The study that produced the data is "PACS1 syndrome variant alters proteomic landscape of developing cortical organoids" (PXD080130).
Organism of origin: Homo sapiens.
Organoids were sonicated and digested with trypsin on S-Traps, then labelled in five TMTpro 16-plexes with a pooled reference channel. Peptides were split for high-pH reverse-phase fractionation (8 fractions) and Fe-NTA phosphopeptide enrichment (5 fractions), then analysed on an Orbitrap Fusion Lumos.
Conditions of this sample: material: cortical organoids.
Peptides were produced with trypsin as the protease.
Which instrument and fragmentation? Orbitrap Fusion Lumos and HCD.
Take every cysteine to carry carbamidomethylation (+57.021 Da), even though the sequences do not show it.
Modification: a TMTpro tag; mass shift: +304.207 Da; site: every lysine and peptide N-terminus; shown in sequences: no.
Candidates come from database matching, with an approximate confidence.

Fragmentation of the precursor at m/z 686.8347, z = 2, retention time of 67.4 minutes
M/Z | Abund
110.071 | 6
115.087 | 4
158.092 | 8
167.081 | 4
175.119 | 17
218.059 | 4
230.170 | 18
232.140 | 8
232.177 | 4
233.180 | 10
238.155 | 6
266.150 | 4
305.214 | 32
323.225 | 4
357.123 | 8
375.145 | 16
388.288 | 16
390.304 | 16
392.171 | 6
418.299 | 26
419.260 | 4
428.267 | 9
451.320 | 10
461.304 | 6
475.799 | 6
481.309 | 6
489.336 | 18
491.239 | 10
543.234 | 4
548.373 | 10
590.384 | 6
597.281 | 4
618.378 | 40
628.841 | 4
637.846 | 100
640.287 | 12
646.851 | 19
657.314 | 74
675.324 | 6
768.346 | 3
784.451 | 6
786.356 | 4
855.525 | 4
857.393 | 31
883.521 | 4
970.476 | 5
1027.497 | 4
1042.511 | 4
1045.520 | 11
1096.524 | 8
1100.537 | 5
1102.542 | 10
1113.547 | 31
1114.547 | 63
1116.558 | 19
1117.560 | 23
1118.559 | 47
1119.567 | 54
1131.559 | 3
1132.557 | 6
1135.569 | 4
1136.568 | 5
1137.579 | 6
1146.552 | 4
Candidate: IAEPS[+79.9663]VCGR (confidence 0.99)
Modifications: phosphorylation on S5
Formula: C48[13C]7H95N14[15N]2O20PS
Monoisotopic mass: 1371.6542 Da
Precursor error: +0.4 ppm
Share of listed intensity explained: 46%
Cleavages seen: 7 of 8
Source protein: DNA replication licensing factor MCM4 (MCM4, P33991)
Position in protein: 322-330
Species: Homo sapiens
Observed mass: 1371.655 Da
Order not shown by the fragments: P4-S5
Peaks accounted for: {"y1-NH3": 158.092, "y1": 175.119, "CG internal": 218.059, "y2": 232.140, "cleaved tag": 305.214, "y3-NH3": 375.145, "a1": 390.304, "y3": 392.171, "b1": 418.299, "b2": 489.336, "y4": 491.239, "a3": 590.384, "b3": 618.378, "p-H3PO4 2+": 637.846, "y6-H3PO4": 657.314, "b5-H3PO4": 784.451, "y7-H3PO4": 786.356, "y8-H3PO4": 857.393, "b6-H3PO4": 883.521}